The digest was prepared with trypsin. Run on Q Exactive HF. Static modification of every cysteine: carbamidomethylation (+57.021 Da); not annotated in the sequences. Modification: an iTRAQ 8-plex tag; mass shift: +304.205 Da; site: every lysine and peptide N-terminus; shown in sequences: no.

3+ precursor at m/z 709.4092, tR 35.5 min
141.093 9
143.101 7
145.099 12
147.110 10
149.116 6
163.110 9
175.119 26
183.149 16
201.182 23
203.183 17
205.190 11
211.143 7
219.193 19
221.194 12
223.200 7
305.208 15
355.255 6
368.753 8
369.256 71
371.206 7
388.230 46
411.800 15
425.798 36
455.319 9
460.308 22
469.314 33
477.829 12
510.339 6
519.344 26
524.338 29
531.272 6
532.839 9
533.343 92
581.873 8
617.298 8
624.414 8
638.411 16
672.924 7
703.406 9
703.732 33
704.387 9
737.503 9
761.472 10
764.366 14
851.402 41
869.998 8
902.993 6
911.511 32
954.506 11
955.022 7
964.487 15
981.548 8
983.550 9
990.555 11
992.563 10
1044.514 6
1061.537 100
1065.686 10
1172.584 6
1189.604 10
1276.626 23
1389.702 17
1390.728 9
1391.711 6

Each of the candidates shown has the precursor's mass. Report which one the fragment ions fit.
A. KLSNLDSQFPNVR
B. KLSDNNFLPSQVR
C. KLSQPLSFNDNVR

Answer: C
Ion matches (b and y): 10 for A, 8 for B and 20 for C.

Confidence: 99%
Assigned peaks:
y1: 175.119
internal PL-CO: 183.149
internal PL: 211.143
b1++: 369.256
y3-NH3: 371.206
y3: 388.230
b2++: 425.798
b3-H2O++: 460.308
b3++: 469.314
b4-H2O++: 524.338
y9++: 531.272
b4++: 533.343
b5++: 581.873
y5: 617.298
b6++: 638.411
b7-H2O++: 672.924
parent-H2O+++: 703.406
parent-NH3+++: 703.732
b1: 737.503
y6: 764.366
y7: 851.402
b10++: 869.998
y8: 964.487
y9-NH3: 1044.514
y9: 1061.537
b4: 1065.686
y10-NH3: 1172.584
y10: 1189.604
y11: 1276.626
y12: 1389.702